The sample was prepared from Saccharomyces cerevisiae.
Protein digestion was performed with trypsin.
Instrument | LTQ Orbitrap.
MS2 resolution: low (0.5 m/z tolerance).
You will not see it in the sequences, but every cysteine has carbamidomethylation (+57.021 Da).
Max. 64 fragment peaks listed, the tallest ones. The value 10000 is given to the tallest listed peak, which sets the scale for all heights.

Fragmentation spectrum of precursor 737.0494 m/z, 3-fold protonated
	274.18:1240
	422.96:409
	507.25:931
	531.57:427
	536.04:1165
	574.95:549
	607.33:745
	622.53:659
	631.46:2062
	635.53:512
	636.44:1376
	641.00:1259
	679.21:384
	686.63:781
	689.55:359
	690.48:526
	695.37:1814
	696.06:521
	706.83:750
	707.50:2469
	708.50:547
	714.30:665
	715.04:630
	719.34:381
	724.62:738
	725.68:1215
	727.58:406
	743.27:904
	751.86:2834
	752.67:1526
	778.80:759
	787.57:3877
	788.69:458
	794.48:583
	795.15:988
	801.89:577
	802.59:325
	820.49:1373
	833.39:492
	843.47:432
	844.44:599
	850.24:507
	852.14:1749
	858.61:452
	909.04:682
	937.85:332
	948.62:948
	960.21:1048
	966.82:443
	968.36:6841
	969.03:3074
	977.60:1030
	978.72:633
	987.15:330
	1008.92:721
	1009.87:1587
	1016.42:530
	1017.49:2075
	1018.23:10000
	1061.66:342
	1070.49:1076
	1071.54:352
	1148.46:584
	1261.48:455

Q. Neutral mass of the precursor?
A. Result 2208.126 Da; calc: (m/z − 1.00728) × 3.

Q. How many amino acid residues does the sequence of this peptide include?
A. Number of residues: 20.

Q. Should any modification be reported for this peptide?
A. Yes. What should be reported: a heavy SILAC label on R20.

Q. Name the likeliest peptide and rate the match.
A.
- HVSGPEPNNSEIQIAENLVR[+6.0201], secure, 99%

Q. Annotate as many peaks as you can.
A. 507.25 y4, 531.57 y9²⁺, 574.95 b11²⁺, 607.33 b6, 631.46 b12²⁺, 636.44 y5, 689.55 y6-H2O, 690.48 y6-NH3, 695.37 b13²⁺, 707.50 y6, 708.50 y6 M+1, 751.86 b14²⁺, 787.57 b15²⁺, 801.89 y14²⁺, 820.49 y7, 852.14 b16²⁺, 909.04 b17²⁺, 948.62 y8, 987.15 y18²⁺, 1061.66 y9, 1148.46 b11

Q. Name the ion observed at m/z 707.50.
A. At m/z 707.50: y6, corresponding to the last 6 residues (AENLVR), charge 1+.

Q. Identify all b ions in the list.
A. b6, b11, b12, b13, b14, b15, b16 and b17.

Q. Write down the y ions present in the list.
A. y4, y5, y6, y7, y8, y9, y14 and y18.

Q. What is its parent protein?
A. Uncharacterized protein ANR2 (ANR2, P36090), residues 420 to 439.